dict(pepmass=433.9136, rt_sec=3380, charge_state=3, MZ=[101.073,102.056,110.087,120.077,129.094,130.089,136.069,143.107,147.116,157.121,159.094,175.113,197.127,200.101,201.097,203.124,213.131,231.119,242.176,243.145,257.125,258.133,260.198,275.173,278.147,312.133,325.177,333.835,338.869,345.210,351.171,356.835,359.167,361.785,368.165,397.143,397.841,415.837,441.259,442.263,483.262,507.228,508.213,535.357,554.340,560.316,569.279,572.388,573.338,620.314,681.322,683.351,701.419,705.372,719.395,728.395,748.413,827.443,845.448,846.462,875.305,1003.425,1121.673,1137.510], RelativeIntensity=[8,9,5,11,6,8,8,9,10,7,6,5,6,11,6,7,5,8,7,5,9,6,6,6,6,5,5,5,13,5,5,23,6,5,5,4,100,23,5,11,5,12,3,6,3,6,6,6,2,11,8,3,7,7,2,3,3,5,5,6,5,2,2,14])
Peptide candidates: {"AQGISAAELQALK": "fairly high, 90%"}
Modified residues: none
Chemical formula: C56H98N16O19
Theoretical neutral mass: 1298.7194 Da
Intensity explained: 10%
Protein match: Uncharacterized protein (Cgl2620, Q8NMF6)
Position in protein: 12-24
Organism: Corynebacterium glutamicum
Observed mass: 1298.719 Da
Order taken from the database: A1-Q2, I4-A7, E8-A11, L12-K13
Assigned peaks: 260.20: y(2), 701.42: y(6), 200.10: b(2), 257.13: b(3), 442.26: y(4)-NH3, 102.06: imm. E

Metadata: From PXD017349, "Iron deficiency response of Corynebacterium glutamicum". Species: Corynebacterium glutamicum ATCC 13032. The study examines how the soil bacterium Corynebacterium glutamicum adjusts its proteome to iron limitation during growth in glucose minimal medium. Wild-type cells were grown with regular (36 µM) or low (1 µM) iron in biological triplicates, with technical replicates, and harvested in late exponential phase. They were analysed by shotgun nanoLC-MS/MS and SWATH-MS quantification. The sample: strain: ATCC 13032; genotype: wild type; material: cells; medium: glucose minimal medium; time: late exponential phase; treatment: regular iron; dose: 36 µM iron. Protease: trypsin. MS instrument: TripleTOF 6600.